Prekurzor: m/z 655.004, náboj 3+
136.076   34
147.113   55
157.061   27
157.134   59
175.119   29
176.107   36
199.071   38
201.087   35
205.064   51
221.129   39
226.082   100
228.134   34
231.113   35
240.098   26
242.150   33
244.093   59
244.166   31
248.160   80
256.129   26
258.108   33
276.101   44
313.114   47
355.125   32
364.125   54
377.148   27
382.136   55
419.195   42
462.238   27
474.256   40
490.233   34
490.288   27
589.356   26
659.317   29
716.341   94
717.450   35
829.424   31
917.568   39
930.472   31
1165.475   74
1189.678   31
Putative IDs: {"ENSSVQESNASIKVEITK": "90%"}
PTMs: none
Bonds covered: 8 of 17
Order not shown by the fragments: E1-N2, S3-E7, S8-A10, S11-I12, E15-I16
Matched peaks: 226.082 -> b2-H2O, 248.160 -> y2, 244.093 -> b2, 147.113 -> y1, 313.114 -> b3-H2O, 917.568 -> y8, 717.450 -> y6, 1189.678 -> y11, 490.288 -> y4, 589.356 -> y5

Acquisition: The enzyme used for digestion was trypsin. The data come from Q Exactive.